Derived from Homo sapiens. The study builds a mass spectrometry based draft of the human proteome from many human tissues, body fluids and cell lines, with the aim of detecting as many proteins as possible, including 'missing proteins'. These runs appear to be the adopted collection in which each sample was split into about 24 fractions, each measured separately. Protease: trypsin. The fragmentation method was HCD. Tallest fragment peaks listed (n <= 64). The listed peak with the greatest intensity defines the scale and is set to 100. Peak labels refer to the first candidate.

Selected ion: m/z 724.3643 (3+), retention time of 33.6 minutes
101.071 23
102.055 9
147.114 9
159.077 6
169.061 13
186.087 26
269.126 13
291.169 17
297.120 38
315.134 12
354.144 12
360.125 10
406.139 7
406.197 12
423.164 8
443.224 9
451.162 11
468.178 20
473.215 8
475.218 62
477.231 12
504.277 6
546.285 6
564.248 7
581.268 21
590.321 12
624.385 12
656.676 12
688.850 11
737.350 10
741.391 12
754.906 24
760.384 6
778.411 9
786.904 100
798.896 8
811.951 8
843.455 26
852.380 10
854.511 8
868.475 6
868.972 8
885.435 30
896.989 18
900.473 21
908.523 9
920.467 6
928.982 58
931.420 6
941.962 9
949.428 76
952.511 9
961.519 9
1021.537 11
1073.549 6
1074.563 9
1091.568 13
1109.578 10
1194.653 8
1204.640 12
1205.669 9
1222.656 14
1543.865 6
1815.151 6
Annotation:
mz,ion
101.071,Imm-Q
102.055,a1+
147.114,y1+
159.077,a2+
169.061,b2-H2O+
186.087,int(GQ)
291.169,y3+
297.120,b3-H2O+
315.134,b3+
354.144,b4-H2O+
360.125,int(PDM[Oxidation])
406.197,y4+
443.224,y9-CH4SO++
468.178,b5-H2O+
475.218,y9++
477.231,y5+
546.285,b11-H2O++
581.268,b6-H2O+
590.321,y6+
624.385,int(PVRGTI)
688.850,y13++
737.350,y7+
754.906,y15-CH4SO++
778.411,y15-NH3++
786.904,y15++
843.455,y16++
852.380,y8+
868.475,y17-CH4SO++
868.972,y17-CH4SO++ M+1
885.435,y9-CH4SO+
896.989,y18-CH4SO++
900.473,y17++
920.467,y18-NH3++
928.982,y18++
931.420,y9-H2O+
949.428,y9+
1021.537,y20++
1091.568,b11-H2O+
1109.578,b11+
1204.640,b12-H2O+
1222.656,b12+
Peptide call: EGQGNLPVRGTIPDM[Oxidation]IADSGK
Match probability: 99%
PTMs: oxidation on M15
Chemical formula: C90H151N27O33S
Theoretical neutral mass: 2170.0688 Da
Precursor error: +1.0 ppm
Bond coverage: 15 of 20
From protein: NEDD8-activating enzyme E1 regulatory subunit (NAE1, Q13564)
Protein positions: 318-338
Taxon: Homo sapiens
Measured neutral mass: 2170.071 Da